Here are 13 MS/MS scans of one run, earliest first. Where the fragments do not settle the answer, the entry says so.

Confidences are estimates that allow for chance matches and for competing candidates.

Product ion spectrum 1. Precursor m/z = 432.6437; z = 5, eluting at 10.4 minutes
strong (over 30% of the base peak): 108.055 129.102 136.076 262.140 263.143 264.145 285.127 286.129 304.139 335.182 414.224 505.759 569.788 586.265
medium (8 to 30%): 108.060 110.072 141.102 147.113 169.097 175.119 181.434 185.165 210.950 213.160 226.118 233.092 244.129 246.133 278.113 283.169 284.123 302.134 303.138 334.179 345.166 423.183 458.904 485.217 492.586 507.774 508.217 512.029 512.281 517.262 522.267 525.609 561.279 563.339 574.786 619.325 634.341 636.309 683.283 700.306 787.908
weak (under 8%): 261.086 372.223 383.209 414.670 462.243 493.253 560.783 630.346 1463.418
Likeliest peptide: IKDKVVTHVQSGTAEHRPR as its M+1 isotope
ID confidence: 0.99
Peak identities:
- y10^2, 569.788
- y9^2, 505.759
- y4^2, 283.169
- y11^2, 619.325
- imm H, 110.072
- y12^3, 458.904
- y14^3, 525.609
- y10-17^2, 561.279
- y13^3, 492.586
- y1, 175.119
- y14^2, 787.908
- y6^2, 383.209
- y8^2, 462.243
- y10-18^2, 560.783

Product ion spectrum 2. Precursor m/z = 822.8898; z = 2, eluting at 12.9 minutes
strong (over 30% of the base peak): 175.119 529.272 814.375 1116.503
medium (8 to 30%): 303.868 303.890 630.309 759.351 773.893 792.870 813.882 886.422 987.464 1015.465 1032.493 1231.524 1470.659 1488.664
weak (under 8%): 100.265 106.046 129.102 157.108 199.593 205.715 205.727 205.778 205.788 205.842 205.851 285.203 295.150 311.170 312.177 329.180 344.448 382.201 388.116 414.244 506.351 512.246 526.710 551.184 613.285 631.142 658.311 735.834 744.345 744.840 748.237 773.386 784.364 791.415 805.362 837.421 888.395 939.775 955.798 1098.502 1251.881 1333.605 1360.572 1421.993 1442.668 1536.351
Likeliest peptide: RKEDEVEEW[Trp->Kynurenin]QHR
ID confidence: 0.90
Peak identities:
- prec-17^2, 814.375
- b4, 529.272
- y8, 1116.503
- y1, 175.119
- b11, 1470.659
- prec-18^2, 813.882
- y4, 630.309
- y7, 987.464
- b8, 1015.465
- y5, 759.351
- y11, 1488.664
- y9, 1231.524
- b7, 886.422
- y11^2, 744.840
- y1-18, 157.108
- b5, 658.311
- y4-17, 613.285
- y10, 1360.572
- b4-17, 512.246
- b2, 285.203
- b11^2, 735.834
- b10, 1333.605
- y2, 312.177
- y8-18, 1098.502
- b3, 414.244
- y6, 888.395
- y2-17, 295.150
- a11, 1442.668

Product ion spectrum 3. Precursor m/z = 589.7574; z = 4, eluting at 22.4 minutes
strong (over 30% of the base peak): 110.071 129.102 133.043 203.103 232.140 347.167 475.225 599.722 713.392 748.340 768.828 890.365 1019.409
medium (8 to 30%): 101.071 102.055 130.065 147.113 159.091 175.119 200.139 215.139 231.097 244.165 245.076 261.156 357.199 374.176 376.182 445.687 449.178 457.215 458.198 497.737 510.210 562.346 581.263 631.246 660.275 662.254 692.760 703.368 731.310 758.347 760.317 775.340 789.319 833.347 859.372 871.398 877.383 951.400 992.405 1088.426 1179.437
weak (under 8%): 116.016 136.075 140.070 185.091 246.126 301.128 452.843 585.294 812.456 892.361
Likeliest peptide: HYNTN[Deamidated]HEADDWC[Carbamidomethyl]VPSREPK
ID confidence: 0.60
Close rivals: HYN[Deamidated]TNHEADDWC[Carbamidomethyl]VPSREPK (0.40)
The fragments leave the site open.
Peak identities (best match):
- y6, 713.392
- imm C(cam), 133.043
- imm H, 110.071
- y1-18, 129.102
- b10^2, 599.722
- imm E, 102.055
- b16^2, 992.405
- y1, 147.113
- imm W, 159.091
- b5, 631.246
- y2, 244.165
- b7^2, 449.178
- b11^2, 692.760
- y6^2, 357.199
- imm Y, 136.075
- b2, 301.128
- y7, 812.456

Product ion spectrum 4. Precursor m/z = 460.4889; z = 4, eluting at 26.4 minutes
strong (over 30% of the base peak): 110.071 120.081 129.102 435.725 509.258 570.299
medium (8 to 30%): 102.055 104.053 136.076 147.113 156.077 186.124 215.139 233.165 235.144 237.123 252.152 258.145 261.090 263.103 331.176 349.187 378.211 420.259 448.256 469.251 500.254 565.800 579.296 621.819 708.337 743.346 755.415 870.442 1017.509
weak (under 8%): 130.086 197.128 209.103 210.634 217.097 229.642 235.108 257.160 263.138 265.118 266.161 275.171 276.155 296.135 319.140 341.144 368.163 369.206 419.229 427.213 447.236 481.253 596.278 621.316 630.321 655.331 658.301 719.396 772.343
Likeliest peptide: GKYVMELFDGKTGHQK as its M+1 isotope
ID confidence: 0.99
Peak identities:
- imm F, 120.081
- y1-18, 129.102
- y9^2, 509.258
- imm H, 110.071
- y5, 570.299
- y8^2, 435.725
- y7^2, 378.211
- y8, 870.442
- b4, 448.256
- b2, 186.124
- imm M, 104.053
- y7, 755.415
- imm Y, 136.076
- b6, 708.337
- imm E, 102.055
- y2-17, 258.145
- y4, 469.251
- b5, 579.296
- y10^2, 565.800
- y1, 147.113
- b3-18, 331.176
- y9-18^2, 500.254
- int FD, 263.103
- b3, 349.187
- a4, 420.259
- int ME, 261.090
- int YV-28, 235.144
- y9, 1017.509
- y11-18^2 M+1, 621.819
- y2-18, 257.160
- int FD-28, 235.108
- y2, 275.171
- int YV, 263.138
- y11^2, 630.321
- int TGH, 296.135
- y1-17, 130.086
- y11-18^2, 621.316
- y7-18^2, 369.206
- y8-17^2, 427.213

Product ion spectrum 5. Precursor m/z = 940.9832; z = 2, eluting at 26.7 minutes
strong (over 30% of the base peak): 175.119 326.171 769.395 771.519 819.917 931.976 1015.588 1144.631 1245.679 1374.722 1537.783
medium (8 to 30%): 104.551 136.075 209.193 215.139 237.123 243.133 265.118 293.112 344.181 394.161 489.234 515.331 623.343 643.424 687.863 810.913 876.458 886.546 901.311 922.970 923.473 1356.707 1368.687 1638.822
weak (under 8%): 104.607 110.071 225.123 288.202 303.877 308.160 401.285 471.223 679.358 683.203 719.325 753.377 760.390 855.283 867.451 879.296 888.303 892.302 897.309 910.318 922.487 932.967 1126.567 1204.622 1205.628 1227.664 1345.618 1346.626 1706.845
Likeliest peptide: ELTYQ[Deamidated]TEEDKKNLLR
ID confidence: 0.99
Peak identities:
- prec-18^2, 931.976
- y10, 1245.679
- y13^2, 819.917
- y11, 1374.722
- y8, 1015.588
- y9, 1144.631
- y12^2, 769.395
- y6, 771.519
- y1, 175.119
- y12, 1537.783
- b3-18, 326.171
- a2, 215.139
- y7, 886.546
- y4, 515.331
- b3, 344.181
- b2, 243.133
- y5, 643.424
- y10^2, 623.343
- y13, 1638.822
- b4-18, 489.234
- int TY, 265.118
- y13-18^2, 810.913
- y11-18, 1356.707
- y14^2, 876.458
- int TYQ[Deamidated], 394.161
- imm Y, 136.075
- int TY-28, 237.123
- y11^2, 687.863
- int YQ[Deamidated], 293.112
- b14, 1706.845
- b2-18, 225.123
- y2, 288.202
- y3, 401.285
- y12-18^2, 760.390
- b6-18, 719.325
- y14-18^2, 867.451
- y10-18, 1227.664

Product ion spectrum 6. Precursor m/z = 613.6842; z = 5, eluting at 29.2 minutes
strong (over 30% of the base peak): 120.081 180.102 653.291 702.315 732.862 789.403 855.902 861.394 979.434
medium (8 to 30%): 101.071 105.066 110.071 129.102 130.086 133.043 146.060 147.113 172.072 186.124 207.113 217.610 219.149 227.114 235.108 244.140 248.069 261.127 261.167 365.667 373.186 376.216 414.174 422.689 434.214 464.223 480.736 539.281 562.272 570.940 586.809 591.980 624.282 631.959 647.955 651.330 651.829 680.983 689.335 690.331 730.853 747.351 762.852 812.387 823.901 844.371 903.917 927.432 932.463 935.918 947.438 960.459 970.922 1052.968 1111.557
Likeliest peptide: SRW[Trp->Kynurenin]QQGNVFSC[Carbamidomethyl]SVM[Oxidation]HEALHNHYTQK
ID confidence: 0.90
Peak identities:
- imm F, 120.081
- b7, 861.394
- y17^3, 702.315
- y16^3, 653.291
- y16^2, 979.434
- y14^2, 855.902
- y3-17^2, 180.102
- int GN, 172.072
- b4, 562.272
- b6, 747.351
- b8^2, 480.736
- y15^3, 624.282
- y15^2, 935.918
- b5, 690.331
- b3, 434.214
- y16-64^2, 947.438
- int FS-28, 207.113
- y11^2, 689.335
- b14^2, 844.371
- y14-64^2, 823.901
- y1-18, 129.102
- y12^2, 762.852
- imm H, 110.071
- y17^2, 1052.968
- b8, 960.459
- imm Q, 101.071
- y15-64^2, 903.917
- y1, 147.113
- int SC[Carbamidomethyl], 248.069
- b7-17^2, 422.689
- int FS, 235.108
- y13^2, 812.387
- b2, 244.140
- y3, 376.216
- y14^3, 570.940
- a8, 932.463
- b2-17, 227.114
- y9, 1111.557
- y12-64^2, 730.853
- y7^2, 464.223
- b3^2, 217.610
- y16-17^2, 970.922
- y1-17, 130.086
- y4, 539.281
- imm C(cam), 133.043
- b6-17^2, 365.667

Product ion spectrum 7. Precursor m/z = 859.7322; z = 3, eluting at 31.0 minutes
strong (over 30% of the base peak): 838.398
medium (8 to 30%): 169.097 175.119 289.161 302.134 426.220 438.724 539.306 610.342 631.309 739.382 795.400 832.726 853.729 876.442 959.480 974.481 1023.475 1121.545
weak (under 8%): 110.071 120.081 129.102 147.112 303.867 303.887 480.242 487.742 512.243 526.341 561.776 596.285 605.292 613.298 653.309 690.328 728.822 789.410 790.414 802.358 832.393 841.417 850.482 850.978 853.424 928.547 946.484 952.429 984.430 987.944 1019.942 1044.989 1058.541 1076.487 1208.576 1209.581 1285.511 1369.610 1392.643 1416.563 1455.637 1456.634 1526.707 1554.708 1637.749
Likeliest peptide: SRW[Trp->Kynurenin]QQGNIFSC[Carbamidomethyl]SVM[Oxidation]HEALHNR
ID confidence: 0.80
Peak identities:
- prec-64^3, 838.398
- y7, 876.442
- y5, 610.342
- b8, 974.481
- y6, 739.382
- y8-64, 959.480
- prec-18^3, 853.729
- y3, 426.220
- b9, 1121.545
- y7^2, 438.724
- y8, 1023.475
- y4, 539.306
- y1, 175.119
- y2, 289.161
- b13, 1554.708
- imm H, 110.071
- imm F, 120.081
- a8, 946.484
- y8^2, 512.243
- a13, 1526.707
- y8-64^2, 480.242
- y12, 1456.634
- y10, 1209.581
- y10^2, 605.292
- b10, 1208.576
- y12-64, 1392.643
- b8^2, 487.742
- y12^2, 728.822
- y9^2, 561.776
- b16^2, 984.430
- y9-64, 1058.541
- b18^2, 1076.487
- y13^2, 802.358
- b14-64, 1637.749
- b17^2, 1019.942
- y11, 1369.610
- b10-17^2, 596.285
- b5, 690.328
- b12, 1455.637

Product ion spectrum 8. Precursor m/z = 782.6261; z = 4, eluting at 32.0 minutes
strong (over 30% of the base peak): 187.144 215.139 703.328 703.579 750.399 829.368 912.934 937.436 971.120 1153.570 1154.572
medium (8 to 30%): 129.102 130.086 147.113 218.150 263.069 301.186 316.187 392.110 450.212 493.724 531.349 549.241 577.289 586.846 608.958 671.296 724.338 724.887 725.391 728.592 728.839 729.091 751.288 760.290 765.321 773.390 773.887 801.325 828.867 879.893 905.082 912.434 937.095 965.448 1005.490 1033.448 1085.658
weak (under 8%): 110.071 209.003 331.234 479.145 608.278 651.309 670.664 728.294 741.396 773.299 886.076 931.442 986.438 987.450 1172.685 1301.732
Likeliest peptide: DM[Oxidation]ESPTKLDVTLAKDMQPSMESDMALVK as its M+1 isotope
ID confidence: 0.60
Peak identities:
- y1-18, 129.102
- b14^2 M+1, 773.887
- b14^2, 773.390
- y1, 147.113
- b2, 263.069
- b9, 1033.448
- b3, 392.110
- y1-17, 130.086
- b4, 479.145
- b11-18^2, 608.278

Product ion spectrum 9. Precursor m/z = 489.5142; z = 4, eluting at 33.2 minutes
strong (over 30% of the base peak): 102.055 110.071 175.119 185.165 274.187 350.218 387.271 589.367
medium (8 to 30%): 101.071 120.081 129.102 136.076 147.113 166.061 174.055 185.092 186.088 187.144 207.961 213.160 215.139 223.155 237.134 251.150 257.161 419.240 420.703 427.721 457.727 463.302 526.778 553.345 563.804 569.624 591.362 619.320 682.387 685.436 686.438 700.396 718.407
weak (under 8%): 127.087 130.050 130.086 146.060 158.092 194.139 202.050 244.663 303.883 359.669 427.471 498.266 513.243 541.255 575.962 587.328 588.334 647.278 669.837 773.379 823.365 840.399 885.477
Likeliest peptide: LVHLQKW[Dioxidation]DGQETTLVR
ID confidence: 0.85
Peak identities:
- y3, 387.271
- y2, 274.187
- y1, 175.119
- b3, 350.218
- imm H, 110.071
- a2, 185.165
- y5, 589.367
- imm E, 102.055
- int HL, 251.150
- y2-17, 257.161
- int TL-28, 187.144
- b5, 591.362
- b4, 463.302
- int GQ, 186.088
- int VH, 237.134
- y6, 718.407
- b8^2, 526.778
- b2, 213.160
- int TL, 215.139
- b10^2, 619.320
- int HL-28, 223.155
- imm Q, 101.071
- y6-18, 700.396
- y8-18, 885.477
- y3^2, 194.139
- y1-17, 158.092
- y4^2, 244.663

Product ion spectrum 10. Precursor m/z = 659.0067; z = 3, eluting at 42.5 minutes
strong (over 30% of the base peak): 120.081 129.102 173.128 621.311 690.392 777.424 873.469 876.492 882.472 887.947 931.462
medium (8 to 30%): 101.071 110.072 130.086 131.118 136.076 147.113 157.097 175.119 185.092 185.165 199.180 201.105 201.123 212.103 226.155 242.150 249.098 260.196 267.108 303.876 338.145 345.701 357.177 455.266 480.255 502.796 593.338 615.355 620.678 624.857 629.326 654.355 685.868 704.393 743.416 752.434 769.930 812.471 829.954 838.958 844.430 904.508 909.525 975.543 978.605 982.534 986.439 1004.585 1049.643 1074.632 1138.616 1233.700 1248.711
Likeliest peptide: ISSGKSS[Phospho]PFKVSPLTFGR
ID confidence: 0.70
Close rivals: ISSGKS[Phospho]SPFKVSPLTFGR (0.25)
The fragments leave the site open.
Peak identities (best match):
- y7, 777.424
- y6, 690.392
- y8, 876.492
- y17^2, 931.462
- y16^2, 887.947
- a2, 173.128
- imm F, 120.081
- y17-98^2, 882.472
- y17^3, 621.311
- b2, 201.123
- int SP-28, 157.097
- y11, 1248.711
- y11^2, 624.857
- y4, 480.255
- y6^2, 345.701
- y1, 175.119
- y16-98^2, 838.958
- y9^2, 502.796
- y9, 1004.585
- int SP, 185.092
- y15^2, 844.430
- b7-98, 629.326
- y5, 593.338

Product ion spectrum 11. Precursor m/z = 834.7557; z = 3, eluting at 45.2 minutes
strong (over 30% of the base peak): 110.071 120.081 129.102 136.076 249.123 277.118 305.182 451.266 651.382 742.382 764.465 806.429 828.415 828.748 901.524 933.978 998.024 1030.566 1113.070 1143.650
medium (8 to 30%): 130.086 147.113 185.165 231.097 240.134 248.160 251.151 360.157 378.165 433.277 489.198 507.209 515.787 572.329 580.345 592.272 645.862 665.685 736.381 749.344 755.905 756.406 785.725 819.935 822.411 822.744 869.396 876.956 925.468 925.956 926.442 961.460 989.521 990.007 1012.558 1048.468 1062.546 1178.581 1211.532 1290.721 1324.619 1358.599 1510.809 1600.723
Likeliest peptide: FETEKNNGAGYFLEHLAFKGTK as its M+1 isotope
ID confidence: 0.99
Peak identities:
- imm F, 120.081
- y1-18, 129.102
- b2, 277.118
- y6, 651.382
- y8, 901.524
- a2, 249.123
- prec-17^3, 828.748
- y7, 764.465
- y3, 305.182
- y9, 1030.566
- y17^2, 933.978
- imm H, 110.071
- imm Y, 136.076
- y8^2, 451.266
- y20^3, 742.382
- prec-18^3, 828.415
- y10, 1143.650
- y18^2, 998.024
- y20^2, 1113.070
- y1, 147.113
- y5, 580.345
- b10, 1048.468
- y4, 433.277
- y11, 1290.721
- y16^2, 876.956
- y15^2, 819.935
- b3, 378.165
- b11, 1211.532
- y17-17^2, 925.468
- b15^2, 869.396
- y13^2 M+1, 756.406
- y13^2, 755.905
- y9^2, 515.787
- y10^2, 572.329
- y18-17^2, 989.521
- b3-18, 360.157
- y11^2, 645.862
- b4-18, 489.198
- b12, 1358.599
- y1-17, 130.086
- b4, 507.209
- y19^2, 1062.546
- y13, 1510.809
- int ET, 231.097
- y2, 248.160
- b14, 1600.723
- b6, 749.344
- y9-18, 1012.558
- int HL, 251.151
- b17^2, 961.460

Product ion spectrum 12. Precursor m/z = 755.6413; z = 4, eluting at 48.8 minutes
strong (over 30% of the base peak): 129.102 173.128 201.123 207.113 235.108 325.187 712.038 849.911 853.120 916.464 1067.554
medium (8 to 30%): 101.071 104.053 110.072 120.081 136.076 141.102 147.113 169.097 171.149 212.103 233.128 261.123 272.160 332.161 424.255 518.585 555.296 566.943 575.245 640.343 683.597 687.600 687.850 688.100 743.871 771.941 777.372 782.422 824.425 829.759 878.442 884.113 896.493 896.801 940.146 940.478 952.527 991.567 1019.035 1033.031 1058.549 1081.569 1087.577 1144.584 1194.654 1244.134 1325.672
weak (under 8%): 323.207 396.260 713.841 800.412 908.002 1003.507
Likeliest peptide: SLAPYAQDTQEKLNHQLEGLTFQMKK as its M+1 isotope
ID confidence: 0.90
Peak identities:
- a2, 173.128
- b2, 201.123
- y23^3, 916.464
- y1-18, 129.102
- y23^4 M+2, 688.100
- y23^4 M+1, 687.850
- y24^3 M+1, 940.478
- y21^3, 829.759
- y23^4, 687.600
- imm Y, 136.076
- y10, 1194.654
- y9, 1081.569
- y8, 952.527
- b3, 272.160
- y22^3, 884.113
- int APY, 332.161
- imm F, 120.081
- y24^3, 940.146
- y21^2, 1244.134
- y19^2, 1144.584
- y6, 782.422
- imm M, 104.053
- y1, 147.113
- imm Q, 101.071
- y22^2, 1325.672
- int PYAQD, 575.245
- imm H, 110.072
- y15^2, 908.002

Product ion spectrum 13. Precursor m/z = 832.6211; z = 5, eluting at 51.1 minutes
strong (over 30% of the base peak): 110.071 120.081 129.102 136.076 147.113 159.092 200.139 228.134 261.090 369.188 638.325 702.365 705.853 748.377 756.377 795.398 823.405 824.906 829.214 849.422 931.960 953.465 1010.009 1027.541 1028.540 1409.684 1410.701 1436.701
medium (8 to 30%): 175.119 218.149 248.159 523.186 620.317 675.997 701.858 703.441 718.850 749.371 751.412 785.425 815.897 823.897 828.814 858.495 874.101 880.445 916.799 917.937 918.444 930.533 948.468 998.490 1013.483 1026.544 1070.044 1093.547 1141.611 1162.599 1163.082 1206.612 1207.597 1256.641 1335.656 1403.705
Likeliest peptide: RPDPATIEGC[Carbamidomethyl]AQLKPNNYLLAWHTPFNEKGSGFGAATK as its M+2 isotope
ID confidence: 0.99
Peak identities:
- y1-18, 129.102
- y9, 795.398
- b3, 369.188
- imm Y, 136.076
- y14, 1410.701
- y14^2, 705.853
- y16^2, 824.906
- y15^2, 756.377
- b17^2, 931.960
- b6, 638.325
- y19^2, 1010.009
- imm W, 159.092
- imm H, 110.071
- b13, 1409.684
- y18^2, 953.465
- y1, 147.113
- imm F, 120.081
- y24^3, 874.101
- b8, 880.445
- y17^2 M+1, 918.444
- b7, 751.412
- b6-18, 620.317
- y16-18^2, 815.897
- prec-17^5, 828.814
- b18^3, 675.997
- b19^2, 1070.044
- y25^3, 916.799
- y2, 248.159
- y33^3, 1207.597
- y17^2, 917.937

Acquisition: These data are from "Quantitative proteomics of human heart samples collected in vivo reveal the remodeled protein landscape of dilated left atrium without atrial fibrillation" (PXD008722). Sample species: Homo sapiens. Cleaved with trypsin. Precursors were fragmented using HCD; instrument: Q Exactive.